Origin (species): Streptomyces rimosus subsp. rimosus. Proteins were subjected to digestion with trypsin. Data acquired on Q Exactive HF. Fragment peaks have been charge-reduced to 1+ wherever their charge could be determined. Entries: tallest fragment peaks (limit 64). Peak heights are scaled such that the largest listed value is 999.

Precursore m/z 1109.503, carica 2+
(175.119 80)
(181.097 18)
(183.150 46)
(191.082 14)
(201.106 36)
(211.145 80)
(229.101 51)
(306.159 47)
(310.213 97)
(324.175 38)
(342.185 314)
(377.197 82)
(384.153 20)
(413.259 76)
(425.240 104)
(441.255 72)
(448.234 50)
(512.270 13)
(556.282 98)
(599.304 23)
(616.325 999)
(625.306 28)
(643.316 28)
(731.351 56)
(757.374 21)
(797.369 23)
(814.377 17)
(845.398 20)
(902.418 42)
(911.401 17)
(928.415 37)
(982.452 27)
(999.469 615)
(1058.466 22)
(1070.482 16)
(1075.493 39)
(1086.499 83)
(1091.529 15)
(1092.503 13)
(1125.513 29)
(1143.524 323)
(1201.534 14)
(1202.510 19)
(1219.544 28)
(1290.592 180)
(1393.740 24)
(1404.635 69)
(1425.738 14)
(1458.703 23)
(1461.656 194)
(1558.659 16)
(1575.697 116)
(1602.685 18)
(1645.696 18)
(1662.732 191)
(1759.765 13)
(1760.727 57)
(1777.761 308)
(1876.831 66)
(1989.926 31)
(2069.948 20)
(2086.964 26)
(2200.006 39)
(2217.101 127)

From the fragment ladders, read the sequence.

Precursor m/z 1109.503 at 2+ works out to 2216.991 Da neutral mass.

y series, C-terminal end first, starting from the mass of water plus a proton (19.018):
y1 175.119: +156.101 = R
y2 306.159: +131.040 = M
y3 377.197: +71.038 = A
y4 448.234: +71.037 = A
y6 616.325: +168.091 = a gap, perhaps A + P
y7 731.351: +115.026 = D
y8 845.398: +114.047 = N
y9 902.418: +57.020 = G
y10 999.469: +97.051 = P
y11 1086.499: +87.030 = S
y12 1143.524: +57.025 = G
y13 1290.592: +147.068 = F
y14 1404.635: +114.043 = N
y15 1461.656: +57.021 = G
y16 1575.697: +114.041 = N
y17 1662.732: +87.035 = S
y18 1777.761: +115.029 = D
y19 1876.831: +99.070 = V
y20 1989.926: +113.095 = L/I
y21 2086.964: +97.038 = P
From the final y ion to the full peptide (MH+): 131.03 = M

b ions, from the N-terminus, starting at a proton (1.007):
b2 229.101: +228.094 = a gap, perhaps D + L/I, or E + V, or M + P, or N + N
b3 342.185: +113.084 = L/I
b4 441.255: +99.070 = V
b5 556.282: +115.027 = D
b6 643.316: +87.034 = S
b8 814.377: +171.061 = a gap, perhaps G + N
b9 928.415: +114.038 = N
b10 1075.493: +147.078 = F
b12 1219.544: +144.051 = a gap, perhaps G + S
b 1602.685: +383.141 = a stretch that the mass alone does not identify

Partial sequence: MPLVDSNGNFGSPGND<gap 168.091>AAMR. L is written for L/I.

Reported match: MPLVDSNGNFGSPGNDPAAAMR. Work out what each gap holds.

168.091: PA, 168.090 by calculation
The whole peptide comes to 2216.994 Da, against 2216.991 measured.

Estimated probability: 0.99
Peak labels: y1 175.12; int. PL-28 183.15; a2 201.11; int. PL 211.15; b2 229.10; y2 306.16; int. PLV 310.21; b3-18 324.18; b3 342.19; y3 377.20; int. PGND 384.15; a4 413.26; int. PLVD 425.24; b4 441.26; y4 448.23; int. PLVDS 512.27; b5 556.28; y6-17 599.30; y6 616.33; b6-18 625.31; b6 643.32; y7 731.35; b8 814.38; y8 845.40; y9 902.42; b9-17 911.40; b9 928.42; y10-17 982.45; y10 999.47; b10-17 1058.47; b10 1075.49; y11 1086.50; y12-18 1125.51; y12 1143.52; b12-18 1201.53; b12-17 1202.51; b12 1219.54; y13 1290.59; y14 1404.64; y15 1461.66; y16 1575.70; b16 1602.69; y17-17 1645.70; y17 1662.73; y18-17 1760.73; y18 1777.76; y19 1876.83; y20 1989.93; y21-17 2069.95; y21 2086.96